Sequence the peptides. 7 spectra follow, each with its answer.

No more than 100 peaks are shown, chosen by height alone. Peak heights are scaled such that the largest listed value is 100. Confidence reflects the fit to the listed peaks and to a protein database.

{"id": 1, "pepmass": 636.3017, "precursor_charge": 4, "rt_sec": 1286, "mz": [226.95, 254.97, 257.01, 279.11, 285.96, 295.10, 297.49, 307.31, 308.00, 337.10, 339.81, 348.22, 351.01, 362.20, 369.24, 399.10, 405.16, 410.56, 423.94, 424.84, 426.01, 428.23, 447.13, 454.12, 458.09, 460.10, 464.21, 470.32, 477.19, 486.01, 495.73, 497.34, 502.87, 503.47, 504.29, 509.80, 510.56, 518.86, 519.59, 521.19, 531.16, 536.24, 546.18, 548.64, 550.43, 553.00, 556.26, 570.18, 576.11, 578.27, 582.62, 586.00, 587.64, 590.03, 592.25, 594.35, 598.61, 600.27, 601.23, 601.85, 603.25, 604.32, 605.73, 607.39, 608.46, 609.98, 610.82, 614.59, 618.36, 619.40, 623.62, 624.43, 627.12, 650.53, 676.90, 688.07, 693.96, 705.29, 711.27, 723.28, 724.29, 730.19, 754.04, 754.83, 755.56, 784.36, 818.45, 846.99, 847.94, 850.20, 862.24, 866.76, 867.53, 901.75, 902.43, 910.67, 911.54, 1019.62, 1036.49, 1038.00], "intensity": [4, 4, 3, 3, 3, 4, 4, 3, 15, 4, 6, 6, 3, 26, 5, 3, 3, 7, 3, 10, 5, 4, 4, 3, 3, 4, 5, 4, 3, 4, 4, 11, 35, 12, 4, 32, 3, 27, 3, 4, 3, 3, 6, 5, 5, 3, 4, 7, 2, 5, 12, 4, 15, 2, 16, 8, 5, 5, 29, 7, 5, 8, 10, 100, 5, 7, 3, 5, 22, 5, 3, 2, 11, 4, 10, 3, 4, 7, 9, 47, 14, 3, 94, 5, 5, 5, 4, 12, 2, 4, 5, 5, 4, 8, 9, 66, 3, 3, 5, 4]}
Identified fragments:
* 464.21 = y(4)
* 754.04 = y(11)++
* 502.87 = y(11)+++
* 910.67 = y(14)++
* 607.39 = y(14)+++
* 497.34 = b(5)
* 594.35 = b(6)
* 723.28 = b(7)
* 362.20 = b(7)++
* 1036.49 = b(10)
* 518.86 = b(10)++
* 509.80 = b(10)-H2O++
* 724.29 = b(7) 13C
Peptide: AGRPDPEPSEPSK(tmt)EDQESSDR
Certainty: confident
Close rivals: none
Chemical formula: C100[13C]4H165N30[15N]O43
Measured neutral mass: 2541.178 Da

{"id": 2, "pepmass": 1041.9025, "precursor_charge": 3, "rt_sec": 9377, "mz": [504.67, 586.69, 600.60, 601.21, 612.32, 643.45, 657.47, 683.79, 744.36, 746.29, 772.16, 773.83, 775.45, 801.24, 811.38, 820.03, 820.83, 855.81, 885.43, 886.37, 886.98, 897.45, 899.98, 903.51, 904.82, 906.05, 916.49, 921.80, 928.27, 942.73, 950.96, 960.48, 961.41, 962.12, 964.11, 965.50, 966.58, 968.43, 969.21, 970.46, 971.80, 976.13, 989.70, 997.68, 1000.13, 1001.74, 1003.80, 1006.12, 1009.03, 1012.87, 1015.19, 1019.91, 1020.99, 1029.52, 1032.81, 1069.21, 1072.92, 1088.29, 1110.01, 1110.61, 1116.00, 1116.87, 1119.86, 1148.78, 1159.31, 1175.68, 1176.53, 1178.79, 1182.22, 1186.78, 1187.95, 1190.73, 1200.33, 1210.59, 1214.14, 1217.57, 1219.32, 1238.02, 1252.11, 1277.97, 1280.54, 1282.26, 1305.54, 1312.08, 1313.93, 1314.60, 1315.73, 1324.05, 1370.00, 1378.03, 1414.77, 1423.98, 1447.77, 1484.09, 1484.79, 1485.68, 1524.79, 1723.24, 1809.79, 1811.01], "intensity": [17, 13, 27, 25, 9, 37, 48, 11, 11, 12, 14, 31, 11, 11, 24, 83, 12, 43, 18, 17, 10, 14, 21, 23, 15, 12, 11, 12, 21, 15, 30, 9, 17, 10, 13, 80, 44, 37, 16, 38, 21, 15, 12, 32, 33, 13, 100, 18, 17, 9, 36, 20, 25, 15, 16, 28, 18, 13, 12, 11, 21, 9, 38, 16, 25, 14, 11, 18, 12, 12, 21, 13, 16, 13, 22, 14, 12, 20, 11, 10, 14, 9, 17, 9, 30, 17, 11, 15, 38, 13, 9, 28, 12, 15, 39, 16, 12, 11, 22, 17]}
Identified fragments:
* 612.32 = y(5)
* 885.43 = y(7)
* 1186.78 = y(9)
* 1314.60 = y(10)
* 1484.79 = y(12)
* 962.12 = y(16)++
* 1175.68 = y(20)++
* 903.51 = y(21)+++
* 601.21 = b(7)++
* 1313.93 = b(8)
* 657.47 = b(8)++
* 820.03 = b(11)++
* 855.81 = b(12)++
* 1119.86 = b(16)++
* 1370.00 = b(20)++
* 1315.73 = y(10) 13C
* 1485.68 = y(12) 13C
Peptide: (tmt)-EGK(tmt)PSWGLPIDAVQWDIC(cam)NLPLR at M+1
Certainty: fairly confident
Close rivals: (tmt)-EGK(tmt)PSWGLPIDAVQ(deam)WDIC(cam)NLPLR - doubtful
The 1 Da shift has two readings: isotope or deamidation.
Chemical formula: C137[13C]8H226N34[15N]2O38S
Measured neutral mass: 3122.686 Da (M+1 peak)

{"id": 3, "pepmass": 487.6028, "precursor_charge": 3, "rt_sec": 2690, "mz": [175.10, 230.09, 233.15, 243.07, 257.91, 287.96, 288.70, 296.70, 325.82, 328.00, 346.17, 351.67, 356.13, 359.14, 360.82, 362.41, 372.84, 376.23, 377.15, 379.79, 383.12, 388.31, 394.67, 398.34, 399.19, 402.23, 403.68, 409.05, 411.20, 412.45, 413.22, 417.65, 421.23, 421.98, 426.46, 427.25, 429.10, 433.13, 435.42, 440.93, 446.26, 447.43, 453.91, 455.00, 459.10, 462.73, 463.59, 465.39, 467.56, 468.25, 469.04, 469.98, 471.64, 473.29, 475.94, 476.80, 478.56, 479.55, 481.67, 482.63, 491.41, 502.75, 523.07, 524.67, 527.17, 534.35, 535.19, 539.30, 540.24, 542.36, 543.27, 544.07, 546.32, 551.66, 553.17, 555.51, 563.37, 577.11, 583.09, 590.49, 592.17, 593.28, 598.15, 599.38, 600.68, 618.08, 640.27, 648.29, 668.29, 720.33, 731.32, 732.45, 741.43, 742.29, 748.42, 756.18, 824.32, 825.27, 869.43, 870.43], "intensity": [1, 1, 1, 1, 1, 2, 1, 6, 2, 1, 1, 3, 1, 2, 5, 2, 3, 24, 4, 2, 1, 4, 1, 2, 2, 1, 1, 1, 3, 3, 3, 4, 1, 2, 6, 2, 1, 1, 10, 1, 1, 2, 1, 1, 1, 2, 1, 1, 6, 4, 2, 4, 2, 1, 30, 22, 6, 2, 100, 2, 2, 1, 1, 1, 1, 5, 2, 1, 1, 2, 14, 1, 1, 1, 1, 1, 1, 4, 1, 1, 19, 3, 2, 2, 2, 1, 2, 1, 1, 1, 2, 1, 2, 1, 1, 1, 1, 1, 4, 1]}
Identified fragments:
* 376.23 = y(1)
* 491.41 = y(2)
* 592.17 = y(3)
* 296.70 = y(3)++
* 360.82 = y(4)++
* 411.20 = y(5)++
* 869.43 = b(7)
* 435.42 = b(7)++
* 543.27 = b(9)++
* 481.67 = p-H2O+++
* 377.15 = y(1) 13C
* 593.28 = y(3) 13C
* 870.43 = b(7) 13C
Peptide: IFHELTQTDK(tmt)
Certainty: confident
Close rivals: none
Chemical formula: C63[13C]4H106N15[15N]O20
Measured neutral mass: 1459.787 Da

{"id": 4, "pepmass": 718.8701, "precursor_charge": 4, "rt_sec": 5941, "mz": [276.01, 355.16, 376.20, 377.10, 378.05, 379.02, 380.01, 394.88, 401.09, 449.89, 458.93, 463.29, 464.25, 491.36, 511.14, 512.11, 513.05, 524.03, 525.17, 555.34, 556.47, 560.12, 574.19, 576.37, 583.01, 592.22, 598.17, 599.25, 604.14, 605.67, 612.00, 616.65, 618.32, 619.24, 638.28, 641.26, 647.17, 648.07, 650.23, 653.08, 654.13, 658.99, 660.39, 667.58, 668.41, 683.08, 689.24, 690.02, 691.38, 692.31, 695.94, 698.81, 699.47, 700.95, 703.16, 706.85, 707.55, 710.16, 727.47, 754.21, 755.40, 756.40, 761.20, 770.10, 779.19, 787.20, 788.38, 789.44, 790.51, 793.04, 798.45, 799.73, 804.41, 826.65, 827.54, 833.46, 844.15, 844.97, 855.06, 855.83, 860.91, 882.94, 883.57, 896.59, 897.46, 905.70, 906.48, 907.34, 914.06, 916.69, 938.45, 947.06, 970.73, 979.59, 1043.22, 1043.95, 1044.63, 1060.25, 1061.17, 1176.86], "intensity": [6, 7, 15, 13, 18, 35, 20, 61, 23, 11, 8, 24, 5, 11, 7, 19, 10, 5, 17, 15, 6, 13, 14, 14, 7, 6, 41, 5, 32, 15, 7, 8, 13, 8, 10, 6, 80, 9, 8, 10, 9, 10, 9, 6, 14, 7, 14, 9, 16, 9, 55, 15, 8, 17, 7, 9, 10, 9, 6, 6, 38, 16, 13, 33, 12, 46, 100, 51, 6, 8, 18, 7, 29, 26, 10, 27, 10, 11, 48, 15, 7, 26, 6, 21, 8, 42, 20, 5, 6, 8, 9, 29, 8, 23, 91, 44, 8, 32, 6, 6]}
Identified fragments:
* 376.20 = y(1)
* 463.29 = y(2)
* 576.37 = y(3)
* 691.38 = y(4)
* 788.38 = y(5)
* 394.88 = y(5)++
* 458.93 = y(6)++
* 583.01 = y(8)++
* 770.10 = y(11)++
* 755.40 = b(4)
* 798.45 = b(11)++
* 855.06 = b(12)++
* 905.70 = b(13)++
* 604.14 = b(13)+++
* 1043.22 = b(15)++
* 695.94 = b(15)+++
* 896.59 = b(13)-H2O++
* 727.47 = a(4)
* 692.31 = y(4) 13C
* 756.40 = b(4) 13C
* 789.44 = y(5) 13C
Peptide: IK(tmt)HFDGEDYTC(cam)ITFQPDLSK(tmt)
Certainty: confident
Close rivals: none
Chemical formula: C124[13C]8H200N28[15N]2O39S
Measured neutral mass: 2871.451 Da

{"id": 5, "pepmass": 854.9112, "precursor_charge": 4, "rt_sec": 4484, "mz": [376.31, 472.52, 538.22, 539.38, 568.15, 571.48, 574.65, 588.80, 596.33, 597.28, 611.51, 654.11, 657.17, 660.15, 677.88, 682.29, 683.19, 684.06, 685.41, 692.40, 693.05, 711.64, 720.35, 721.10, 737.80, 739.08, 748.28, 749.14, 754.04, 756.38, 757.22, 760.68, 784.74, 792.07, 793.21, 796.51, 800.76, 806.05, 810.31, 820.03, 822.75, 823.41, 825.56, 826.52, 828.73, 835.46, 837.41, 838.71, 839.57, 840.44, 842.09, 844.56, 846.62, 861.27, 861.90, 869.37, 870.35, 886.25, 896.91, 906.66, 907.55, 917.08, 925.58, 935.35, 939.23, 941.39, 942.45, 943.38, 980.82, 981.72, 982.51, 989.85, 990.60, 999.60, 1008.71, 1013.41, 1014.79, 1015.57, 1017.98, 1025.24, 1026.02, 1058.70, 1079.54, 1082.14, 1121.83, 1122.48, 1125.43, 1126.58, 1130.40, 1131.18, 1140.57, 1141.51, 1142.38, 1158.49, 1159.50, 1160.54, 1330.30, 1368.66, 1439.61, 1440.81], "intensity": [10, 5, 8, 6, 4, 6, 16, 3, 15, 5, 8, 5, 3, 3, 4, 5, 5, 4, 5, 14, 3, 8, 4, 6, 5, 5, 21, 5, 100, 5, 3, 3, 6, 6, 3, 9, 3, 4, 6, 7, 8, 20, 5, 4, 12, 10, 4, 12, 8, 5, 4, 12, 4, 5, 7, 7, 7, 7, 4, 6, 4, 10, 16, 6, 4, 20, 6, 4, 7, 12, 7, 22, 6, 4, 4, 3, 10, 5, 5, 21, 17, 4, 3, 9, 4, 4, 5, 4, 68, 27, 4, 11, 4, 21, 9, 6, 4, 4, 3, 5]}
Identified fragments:
* 376.31 = y(1)
* 596.33 = y(3)
* 692.40 = y(11)++
* 574.65 = y(14)+++
* 925.58 = y(15)++
* 989.85 = y(16)++
* 1025.24 = y(17)++
* 1130.40 = y(19)++
* 754.04 = y(19)+++
* 796.51 = y(20)+++
* 844.56 = y(22)+++
* 886.25 = b(7)
* 1158.49 = b(10)
* 1368.66 = b(12)
* 682.29 = b(6)-H2O
* 1141.51 = b(10)-NH3
* 597.28 = y(3) 13C
* 1142.38 = b(10)-NH3 13C
* 1159.50 = b(10) 13C
Peptide: QTNNQNWGSQPIAQQPLQGGDHSGNYGYK(tmt)
Certainty: confident
Close rivals: none
Chemical formula: C144[13C]4H219N44[15N]O49
Measured neutral mass: 3415.616 Da

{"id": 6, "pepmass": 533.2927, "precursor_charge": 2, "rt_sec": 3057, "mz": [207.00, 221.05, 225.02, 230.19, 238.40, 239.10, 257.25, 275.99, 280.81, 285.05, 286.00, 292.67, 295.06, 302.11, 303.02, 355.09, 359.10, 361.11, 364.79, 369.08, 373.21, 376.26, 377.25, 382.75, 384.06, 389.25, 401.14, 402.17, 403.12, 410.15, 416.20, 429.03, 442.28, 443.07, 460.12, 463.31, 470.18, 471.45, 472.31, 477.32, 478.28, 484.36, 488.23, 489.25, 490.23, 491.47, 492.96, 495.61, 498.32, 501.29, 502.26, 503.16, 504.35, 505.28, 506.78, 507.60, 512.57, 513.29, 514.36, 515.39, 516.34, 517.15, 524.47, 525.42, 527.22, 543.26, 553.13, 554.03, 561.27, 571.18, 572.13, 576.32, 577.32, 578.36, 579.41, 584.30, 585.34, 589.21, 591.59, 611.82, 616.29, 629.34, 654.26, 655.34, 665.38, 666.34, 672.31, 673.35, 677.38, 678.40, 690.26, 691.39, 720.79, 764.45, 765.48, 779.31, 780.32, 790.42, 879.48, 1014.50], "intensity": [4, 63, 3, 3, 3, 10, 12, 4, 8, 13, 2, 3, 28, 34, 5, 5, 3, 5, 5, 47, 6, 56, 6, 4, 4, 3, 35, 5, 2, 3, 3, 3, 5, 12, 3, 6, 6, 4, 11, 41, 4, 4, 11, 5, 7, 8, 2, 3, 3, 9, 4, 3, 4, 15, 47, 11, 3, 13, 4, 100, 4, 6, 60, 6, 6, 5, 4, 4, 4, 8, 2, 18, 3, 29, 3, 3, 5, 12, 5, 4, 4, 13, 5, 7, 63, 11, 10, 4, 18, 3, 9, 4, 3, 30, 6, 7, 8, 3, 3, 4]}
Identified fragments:
* 376.26 = y(1)
* 477.32 = y(2)
* 578.36 = y(3)
* 665.38 = y(4)
* 764.45 = y(5)
* 879.48 = y(6)
* 302.11 = b(2)
* 401.14 = b(3)
* 488.23 = b(4)
* 589.21 = b(5)
* 690.26 = b(6)
* 285.05 = b(2)-NH3
* 470.18 = b(4)-H2O
* 571.18 = b(5)-H2O
* 672.31 = b(6)-H2O
* 373.21 = a(3)
* 524.47 = p-H2O++
* 377.25 = y(1) 13C
* 402.17 = b(3) 13C
* 478.28 = y(2) 13C
* 572.13 = b(5)-H2O 13C
* 579.41 = y(3) 13C
* 666.34 = y(4) 13C
* 673.35 = b(6)-H2O 13C
* 691.39 = b(6) 13C
* 765.48 = y(5) 13C
Peptide: WDVSTTK(tmt)
Certainty: confident
Close rivals: none
Chemical formula: C45[13C]4H77N10[15N]O15
Measured neutral mass: 1064.571 Da

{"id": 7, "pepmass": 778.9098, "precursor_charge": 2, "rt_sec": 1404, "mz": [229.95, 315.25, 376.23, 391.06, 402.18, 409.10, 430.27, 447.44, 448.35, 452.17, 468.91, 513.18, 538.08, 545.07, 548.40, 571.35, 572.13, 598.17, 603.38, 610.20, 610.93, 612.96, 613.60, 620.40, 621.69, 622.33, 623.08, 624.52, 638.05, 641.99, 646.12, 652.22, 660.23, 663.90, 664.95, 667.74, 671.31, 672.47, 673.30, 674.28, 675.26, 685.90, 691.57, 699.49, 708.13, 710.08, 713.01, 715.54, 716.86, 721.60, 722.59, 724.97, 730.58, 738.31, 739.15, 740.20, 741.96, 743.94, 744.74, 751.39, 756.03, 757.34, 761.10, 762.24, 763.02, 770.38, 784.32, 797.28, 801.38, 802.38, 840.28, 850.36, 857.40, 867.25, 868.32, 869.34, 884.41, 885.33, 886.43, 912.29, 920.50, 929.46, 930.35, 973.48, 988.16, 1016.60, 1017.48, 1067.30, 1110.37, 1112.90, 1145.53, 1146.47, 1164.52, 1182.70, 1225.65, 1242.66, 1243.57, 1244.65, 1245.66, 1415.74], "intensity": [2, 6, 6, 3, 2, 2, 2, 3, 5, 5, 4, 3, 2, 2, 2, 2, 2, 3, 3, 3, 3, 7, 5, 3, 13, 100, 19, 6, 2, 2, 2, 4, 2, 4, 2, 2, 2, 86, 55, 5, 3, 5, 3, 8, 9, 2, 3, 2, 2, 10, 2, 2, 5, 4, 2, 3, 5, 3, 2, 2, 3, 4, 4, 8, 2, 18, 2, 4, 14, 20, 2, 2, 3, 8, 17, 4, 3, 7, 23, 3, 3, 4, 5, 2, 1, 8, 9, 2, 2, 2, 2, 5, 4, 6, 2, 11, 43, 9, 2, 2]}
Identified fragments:
* 376.23 = y(1)
* 447.44 = y(2)
* 672.47 = y(4)
* 801.38 = y(5)
* 929.46 = y(6)
* 1016.60 = y(7)
* 1242.66 = y(9)
* 622.33 = y(9)++
* 708.13 = y(11)++
* 315.25 = b(4)
* 885.33 = b(9)
* 1110.37 = b(11)
* 610.20 = b(7)-H2O
* 738.31 = b(8)-H2O
* 868.32 = b(9)-NH3
* 1164.52 = b(12)-NH3
* 857.40 = a(9)
* 739.15 = b(8)-H2O 13C
* 869.34 = b(9)-NH3 13C
Peptide: AAATPESQEPQAK(tmt)
Certainty: confident
Close rivals: none
Chemical formula: C63[13C]4H110N17[15N]O24
Measured neutral mass: 1555.805 Da

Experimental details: The sample originates from Homo sapiens. Sample conditions: strain: SH-SY5Y; material: cell lysate; extract: streptavidin enrichment of probe-labelled proteins. enzyme=trypsin. Instrument: Orbitrap Fusion Lumos; fragmentation: CID. Fragment m/z values are accurate only to about 0.5.